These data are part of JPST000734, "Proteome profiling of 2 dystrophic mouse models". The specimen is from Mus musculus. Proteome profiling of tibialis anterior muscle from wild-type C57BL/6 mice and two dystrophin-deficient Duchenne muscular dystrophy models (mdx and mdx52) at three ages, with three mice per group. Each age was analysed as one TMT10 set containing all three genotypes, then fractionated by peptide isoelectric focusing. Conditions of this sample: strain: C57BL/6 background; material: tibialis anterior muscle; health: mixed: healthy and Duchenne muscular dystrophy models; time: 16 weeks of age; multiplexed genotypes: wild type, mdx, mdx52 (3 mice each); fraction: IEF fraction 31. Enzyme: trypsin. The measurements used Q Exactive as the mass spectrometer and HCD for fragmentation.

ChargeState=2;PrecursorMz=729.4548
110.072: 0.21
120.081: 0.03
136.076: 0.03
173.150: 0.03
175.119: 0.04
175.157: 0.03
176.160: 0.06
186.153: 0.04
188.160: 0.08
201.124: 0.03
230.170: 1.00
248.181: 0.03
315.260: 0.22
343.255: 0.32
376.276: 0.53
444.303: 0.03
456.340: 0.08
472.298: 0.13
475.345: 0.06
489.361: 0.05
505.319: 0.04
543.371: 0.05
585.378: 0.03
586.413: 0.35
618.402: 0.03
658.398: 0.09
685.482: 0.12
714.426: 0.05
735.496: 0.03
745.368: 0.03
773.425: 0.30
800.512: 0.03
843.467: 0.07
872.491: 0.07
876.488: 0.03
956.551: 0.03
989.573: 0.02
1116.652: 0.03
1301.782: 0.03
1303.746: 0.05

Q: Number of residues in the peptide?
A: 9 residues.

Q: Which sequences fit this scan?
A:
  [TMT6plex]-ILSDDVPIK[TMT6plex] (prob. 99%)

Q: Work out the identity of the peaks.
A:
230.170  whole tag
376.276  y1
586.413  y3
343.255  b1
773.425  b5
315.260  a1
685.482  y4
658.398  b4
456.340  b2
872.491  b6
489.361  y2
543.371  b3
800.512  y5
201.124  internal LS

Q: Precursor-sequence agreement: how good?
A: The calculated m/z comes out at 729.4526, for an error of +3.0 ppm.